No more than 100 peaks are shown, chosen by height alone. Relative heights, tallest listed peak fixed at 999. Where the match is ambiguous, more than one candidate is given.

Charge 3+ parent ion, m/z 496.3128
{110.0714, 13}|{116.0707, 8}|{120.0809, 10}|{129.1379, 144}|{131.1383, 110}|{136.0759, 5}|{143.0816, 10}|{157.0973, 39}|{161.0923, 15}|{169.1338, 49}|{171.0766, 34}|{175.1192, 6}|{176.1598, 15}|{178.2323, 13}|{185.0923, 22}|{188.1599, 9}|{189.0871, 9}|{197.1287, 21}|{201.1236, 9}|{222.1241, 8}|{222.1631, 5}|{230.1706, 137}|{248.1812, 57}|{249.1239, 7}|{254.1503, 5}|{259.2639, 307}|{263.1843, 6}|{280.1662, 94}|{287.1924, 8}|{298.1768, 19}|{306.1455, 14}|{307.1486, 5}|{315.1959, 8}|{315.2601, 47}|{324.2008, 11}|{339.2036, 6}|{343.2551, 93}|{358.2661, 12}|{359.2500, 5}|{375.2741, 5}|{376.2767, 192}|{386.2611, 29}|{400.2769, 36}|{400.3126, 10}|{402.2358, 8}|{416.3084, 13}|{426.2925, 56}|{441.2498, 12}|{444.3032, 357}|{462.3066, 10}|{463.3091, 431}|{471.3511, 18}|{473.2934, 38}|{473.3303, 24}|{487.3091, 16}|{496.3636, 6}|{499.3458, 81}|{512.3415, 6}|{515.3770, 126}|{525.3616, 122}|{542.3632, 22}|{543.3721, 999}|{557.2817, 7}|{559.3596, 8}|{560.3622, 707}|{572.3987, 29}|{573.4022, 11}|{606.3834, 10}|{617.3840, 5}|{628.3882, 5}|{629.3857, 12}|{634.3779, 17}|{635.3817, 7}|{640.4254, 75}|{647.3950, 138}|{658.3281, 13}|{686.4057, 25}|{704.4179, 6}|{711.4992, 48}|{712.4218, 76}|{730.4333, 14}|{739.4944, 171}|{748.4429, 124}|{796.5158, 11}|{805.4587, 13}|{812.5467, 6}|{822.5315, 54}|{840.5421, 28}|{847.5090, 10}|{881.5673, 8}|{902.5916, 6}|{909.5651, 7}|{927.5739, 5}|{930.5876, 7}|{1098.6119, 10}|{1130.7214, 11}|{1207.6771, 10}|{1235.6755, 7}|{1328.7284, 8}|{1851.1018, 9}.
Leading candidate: (+229.16)-ITVPVTSPSK(+229.16)
Match probability: 99%
Alternative assignments: -
Precursor error: -0.4 ppm
Protein's organism: Bacillus subtilis
Order taken from the database: none
Peak identities: reporter ion 129.1379, reporter ion 131.1383, internal SP-CO 157.0973, internal TS-CO 161.0923, internal VP-CO 169.1338, internal TS-H2O 171.0766, internal SP 185.0923, internal TS 189.0871, internal VP 197.1287, internal TV 201.1236, intact tag 230.1706, internal TVP-H2O 280.1662, internal TVP 298.1768, y_4-H2O^2 315.1959, a_1 315.2601, y_4^2 324.2008, b_1 343.2551, y_1-H2O 358.2661, y_1-NH3 359.2500, y_1 376.2767, a_2 416.3084, b_2-H2O 426.2925, b_2 444.3032, y_2 463.3091, a_3 515.3770, b_3-H2O 525.3616, b_3 543.3721, y_3 560.3622, y_4-H2O 629.3857, b_4 640.4254, y_4 647.3950, a_5 711.4992, y_5-H2O 730.4333, b_5 739.4944, y_5 748.4429, a_6 812.5467, b_6-H2O 822.5315, b_6 840.5421, y_6 847.5090, b_7-H2O 909.5651, b_7 927.5739

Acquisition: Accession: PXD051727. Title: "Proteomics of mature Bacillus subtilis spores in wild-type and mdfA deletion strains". The sample analysed here came from Bacillus subtilis PY79. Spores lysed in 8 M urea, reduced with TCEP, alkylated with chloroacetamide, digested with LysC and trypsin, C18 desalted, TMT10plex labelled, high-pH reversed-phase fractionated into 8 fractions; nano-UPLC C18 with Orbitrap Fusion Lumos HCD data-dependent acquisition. The sample: strain: PY79; material: mature spores; extract: high pH reversed-phase peptide fraction; fraction: 7. The peptides result from digestion with trypsin.